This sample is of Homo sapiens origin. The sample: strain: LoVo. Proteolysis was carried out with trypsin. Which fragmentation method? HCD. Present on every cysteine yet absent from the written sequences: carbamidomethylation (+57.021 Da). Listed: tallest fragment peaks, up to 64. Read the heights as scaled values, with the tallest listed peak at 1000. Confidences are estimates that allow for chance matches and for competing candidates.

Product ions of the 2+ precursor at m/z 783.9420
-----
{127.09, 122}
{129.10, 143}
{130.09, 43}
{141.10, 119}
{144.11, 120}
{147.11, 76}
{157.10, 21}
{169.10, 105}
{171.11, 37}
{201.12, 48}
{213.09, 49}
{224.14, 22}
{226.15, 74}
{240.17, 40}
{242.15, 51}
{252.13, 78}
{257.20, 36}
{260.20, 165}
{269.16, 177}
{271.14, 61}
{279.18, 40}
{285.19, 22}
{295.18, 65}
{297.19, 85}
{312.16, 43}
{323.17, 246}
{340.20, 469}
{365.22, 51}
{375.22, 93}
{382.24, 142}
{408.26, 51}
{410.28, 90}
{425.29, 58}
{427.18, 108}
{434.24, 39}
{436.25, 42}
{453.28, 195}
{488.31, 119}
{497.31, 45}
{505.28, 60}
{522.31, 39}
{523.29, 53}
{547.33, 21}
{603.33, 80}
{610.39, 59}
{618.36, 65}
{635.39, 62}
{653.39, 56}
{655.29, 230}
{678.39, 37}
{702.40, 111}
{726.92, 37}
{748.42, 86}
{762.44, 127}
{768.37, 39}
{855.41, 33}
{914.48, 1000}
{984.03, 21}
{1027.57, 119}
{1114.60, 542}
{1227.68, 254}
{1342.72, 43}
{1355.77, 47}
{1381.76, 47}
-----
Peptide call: (+43.01)-APKISIPDVDLDLK
Probability correct: 99%
Chemical formula: C70H119N17O23 | Mass error: +1.9 ppm | Observed mass: 1565.869 Da
Peak labels:
mz,ion
129.10,y(1)-H2O
130.09,y(1)-NH3
147.11,y(1)
201.12,int(IS)
213.09,int(PD)
226.15,int(PK)
260.20,y(2)
312.16,int(PDV)
323.17,b(3)-NH3
340.20,b(3)
375.22,y(3)
425.29,a(4)
427.18,int(PDVD)
436.25,b(4)-NH3
453.28,b(4)
488.31,y(4)
505.28,y(9)-H2O++
522.31,b(5)-H2O
603.33,y(5)
635.39,b(6)-H2O
653.39,b(6)
655.29,int(PDVDLD)
678.39,y(12)++
702.40,y(6)
726.92,y(13)++
914.48,y(8)
1027.57,y(9)
1114.60,y(10)
1227.68,y(11)
1355.77,y(12)